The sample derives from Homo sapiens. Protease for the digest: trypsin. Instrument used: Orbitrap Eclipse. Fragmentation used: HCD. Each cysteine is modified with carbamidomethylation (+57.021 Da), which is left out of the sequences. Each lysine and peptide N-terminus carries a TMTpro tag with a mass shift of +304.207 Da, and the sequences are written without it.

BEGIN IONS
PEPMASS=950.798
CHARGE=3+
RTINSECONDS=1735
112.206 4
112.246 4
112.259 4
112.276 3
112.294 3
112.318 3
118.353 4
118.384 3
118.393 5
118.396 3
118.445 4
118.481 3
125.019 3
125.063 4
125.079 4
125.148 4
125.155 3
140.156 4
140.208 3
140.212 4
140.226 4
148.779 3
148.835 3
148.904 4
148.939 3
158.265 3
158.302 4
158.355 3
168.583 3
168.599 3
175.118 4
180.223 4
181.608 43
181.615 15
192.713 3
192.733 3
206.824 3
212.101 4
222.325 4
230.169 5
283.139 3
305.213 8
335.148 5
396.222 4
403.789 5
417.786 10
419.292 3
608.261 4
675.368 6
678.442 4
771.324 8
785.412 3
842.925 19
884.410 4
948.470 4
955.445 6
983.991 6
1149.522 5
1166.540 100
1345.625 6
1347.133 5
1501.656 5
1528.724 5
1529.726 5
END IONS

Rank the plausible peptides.
1. PKPECEGYDPNALYCICR [99%]

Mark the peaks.
175.118 y1
212.101 int(PN)
283.139 int(PNA)
305.213 cleaved tag
335.148 y2
396.222 int(PNAL)
417.786 b2++
608.261 y4
675.368 b6++
771.324 y5
785.412 b8++
842.925 b9++
884.410 y6
948.470 b11++
955.445 y7
983.991 b12++
1149.522 y9-NH3
1166.540 y9
1501.656 y12

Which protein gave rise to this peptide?
Death-inducer obliterator 1 (DIDO1, Q9BTC0), residues 257 to 274.

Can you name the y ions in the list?
y1, y2, y4, y5, y6, y7, y9 and y12.

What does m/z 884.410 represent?
That's y6 at m/z 884.410, in other words the last 6 residues (LYCICR), charge 1+.

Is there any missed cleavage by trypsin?
None present.